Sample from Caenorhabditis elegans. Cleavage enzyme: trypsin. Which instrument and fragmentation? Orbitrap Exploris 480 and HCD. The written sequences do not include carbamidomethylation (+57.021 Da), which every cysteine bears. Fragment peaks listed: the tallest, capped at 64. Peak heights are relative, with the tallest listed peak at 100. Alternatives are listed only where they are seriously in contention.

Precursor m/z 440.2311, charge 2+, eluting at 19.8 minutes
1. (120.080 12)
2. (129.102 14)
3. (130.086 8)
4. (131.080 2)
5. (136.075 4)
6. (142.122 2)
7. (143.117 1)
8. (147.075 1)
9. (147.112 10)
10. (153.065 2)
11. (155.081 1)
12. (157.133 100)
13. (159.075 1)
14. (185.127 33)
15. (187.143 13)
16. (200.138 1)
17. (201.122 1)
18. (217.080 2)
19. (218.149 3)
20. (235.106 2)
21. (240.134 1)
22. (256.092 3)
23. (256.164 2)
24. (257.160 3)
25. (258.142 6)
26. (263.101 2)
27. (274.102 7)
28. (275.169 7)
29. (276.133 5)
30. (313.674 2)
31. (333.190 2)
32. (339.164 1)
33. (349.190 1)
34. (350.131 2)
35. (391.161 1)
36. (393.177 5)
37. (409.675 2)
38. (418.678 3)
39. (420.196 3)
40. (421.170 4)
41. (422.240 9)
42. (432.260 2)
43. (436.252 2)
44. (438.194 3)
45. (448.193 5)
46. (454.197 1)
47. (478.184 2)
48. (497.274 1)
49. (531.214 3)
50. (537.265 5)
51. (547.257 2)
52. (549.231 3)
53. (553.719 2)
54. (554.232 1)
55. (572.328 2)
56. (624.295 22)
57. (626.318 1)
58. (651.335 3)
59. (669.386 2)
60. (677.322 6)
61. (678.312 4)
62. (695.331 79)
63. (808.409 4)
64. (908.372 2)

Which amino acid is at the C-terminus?
Lysine (K).

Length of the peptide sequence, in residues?
Number of residues: 8.

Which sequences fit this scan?
#1 ALASDFQK | 99%

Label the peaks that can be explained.
  157.13 a2
  695.33 y6
  185.13 b2
  624.30 y5
  129.10 y1-H2O
  120.08 F immonium
  147.11 y1
  422.24 y3
  130.09 y1-NH3
  275.17 y2
  274.10 ASD internal
  258.14 y2-NH3
  677.32 y6-H2O
  276.13 FQ internal
  537.27 y4
  421.17 ASDF internal
  808.41 y7
  257.16 y2-H2O
  256.09 ASD-H2O internal
  235.11 DF-CO internal
  350.13 SDF internal
  263.10 DF internal
  131.08 AS-CO internal
  256.16 b3
  391.16 DFQ internal
  339.16 y6-H2O++
  159.08 AS internal

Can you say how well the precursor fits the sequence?
We calculate m/z 440.2322, so the error is -2.4 ppm.

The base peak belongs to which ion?
The peak at m/z 157.133 is assigned to a2, which represents the first 2 residues (AL), charge 1+, minus CO.

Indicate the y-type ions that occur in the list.
y1, y2, y3, y4, y5, y6 and y7.